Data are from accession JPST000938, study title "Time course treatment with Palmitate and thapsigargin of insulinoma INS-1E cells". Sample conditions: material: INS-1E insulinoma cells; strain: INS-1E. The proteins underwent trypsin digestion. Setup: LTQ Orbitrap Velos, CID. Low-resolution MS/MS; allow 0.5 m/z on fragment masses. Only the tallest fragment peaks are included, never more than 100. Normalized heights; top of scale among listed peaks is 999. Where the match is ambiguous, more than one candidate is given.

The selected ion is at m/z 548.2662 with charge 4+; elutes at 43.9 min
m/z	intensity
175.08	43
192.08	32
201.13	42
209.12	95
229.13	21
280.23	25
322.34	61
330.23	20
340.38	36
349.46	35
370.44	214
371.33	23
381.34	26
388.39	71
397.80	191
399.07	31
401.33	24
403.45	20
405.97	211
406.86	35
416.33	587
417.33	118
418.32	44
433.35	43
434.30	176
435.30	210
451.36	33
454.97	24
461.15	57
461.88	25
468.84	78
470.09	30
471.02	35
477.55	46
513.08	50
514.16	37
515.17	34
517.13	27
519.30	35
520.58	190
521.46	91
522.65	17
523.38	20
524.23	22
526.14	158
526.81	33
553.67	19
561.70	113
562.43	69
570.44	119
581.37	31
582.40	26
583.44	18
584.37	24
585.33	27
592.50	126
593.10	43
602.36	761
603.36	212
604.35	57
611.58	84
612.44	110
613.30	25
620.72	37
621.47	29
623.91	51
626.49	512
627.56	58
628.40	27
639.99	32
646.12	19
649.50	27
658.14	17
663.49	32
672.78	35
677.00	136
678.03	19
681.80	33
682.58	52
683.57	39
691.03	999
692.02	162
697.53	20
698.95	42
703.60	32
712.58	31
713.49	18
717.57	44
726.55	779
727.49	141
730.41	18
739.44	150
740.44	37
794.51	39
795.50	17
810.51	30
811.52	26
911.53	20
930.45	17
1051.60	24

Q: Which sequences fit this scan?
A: [iTRAQ8plex]-W[Dioxidation]RDAADAEEAHADGLAR (probable)

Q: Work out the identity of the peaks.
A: 175.08 y1 +R, 416.33 y4 +GLA, 602.36 y6 +AD, 739.44 y7 +H, 370.44 y7++, 810.51 y8 +A, 405.97 y8++, 570.44 y11++ +AEE, 663.49 y13++ +AD, 698.95 y14++ +A, 794.51 b3 +[iTRAQ8plex]-W[Dioxidation]RD, 397.80 b3++, 1051.60 b6 +AAD, 626.49 b8++ +AE, 691.03 b9++ +E, 726.55 b10++ +A, 592.50 b13+++ +HAD, 611.58 b14+++ +G, 584.37 y6-H2O, 417.33 y4 M+1, 603.36 y6 M+1, 740.44 y7 M+1, 795.50 b3 M+1

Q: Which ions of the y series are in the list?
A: y1, y4, y6, y7, y8, y11, y13 and y14.

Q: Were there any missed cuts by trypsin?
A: The missed-cleavage count is 1, with no cut after R2.

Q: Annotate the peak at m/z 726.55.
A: The peak at m/z 726.55 belongs to b10++, i.e. the first 10 residues (WRDAADAEEA), charge 2+.

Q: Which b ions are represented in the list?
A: b3, b6, b8, b9, b10, b13 and b14.